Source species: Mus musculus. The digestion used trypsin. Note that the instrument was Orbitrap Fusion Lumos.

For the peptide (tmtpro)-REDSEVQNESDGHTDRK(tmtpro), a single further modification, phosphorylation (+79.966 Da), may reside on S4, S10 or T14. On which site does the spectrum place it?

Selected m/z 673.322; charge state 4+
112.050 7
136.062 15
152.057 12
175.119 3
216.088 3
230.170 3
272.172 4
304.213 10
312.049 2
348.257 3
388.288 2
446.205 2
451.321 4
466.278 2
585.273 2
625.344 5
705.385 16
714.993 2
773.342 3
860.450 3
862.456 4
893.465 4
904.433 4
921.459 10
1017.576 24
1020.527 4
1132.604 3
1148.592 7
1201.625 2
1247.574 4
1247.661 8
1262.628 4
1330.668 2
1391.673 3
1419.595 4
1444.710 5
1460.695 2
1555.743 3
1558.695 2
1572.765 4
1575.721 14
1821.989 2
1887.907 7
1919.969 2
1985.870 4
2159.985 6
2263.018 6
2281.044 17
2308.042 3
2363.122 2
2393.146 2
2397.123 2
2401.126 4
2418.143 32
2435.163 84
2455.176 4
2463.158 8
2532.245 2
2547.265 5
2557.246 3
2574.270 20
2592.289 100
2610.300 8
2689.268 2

S10 fits y(6) at 1017.576 and y(7) at 1132.604; the alternative, T14, fails to. Placement on S10 fits b(5) at 921.459, b(6) at 1020.527 and b(7) at 1148.592; placement on S4 does not. The modified site is S10, giving (tmtpro)-REDSEVQNES(ph)DGHTDRK(tmtpro).

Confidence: confident, 99%
Matched peaks:
451.321 y(1)
304.213 y(2)²⁺
1017.576 y(6)
1132.604 y(7)
705.385 b(3)
921.459 b(5)
1020.527 b(6)
1148.592 b(7)
1262.628 b(8)
1391.673 b(9)
1201.625 y(8)-H3PO4
1330.668 y(9)-H3PO4
1444.710 y(10)-H3PO4
1572.765 y(11)-H3PO4
1887.907 y(14)-H3PO4
904.433 b(5)-NH3
1460.695 b(10)-H3PO4
1575.721 b(11)-H3PO4
893.465 a(5)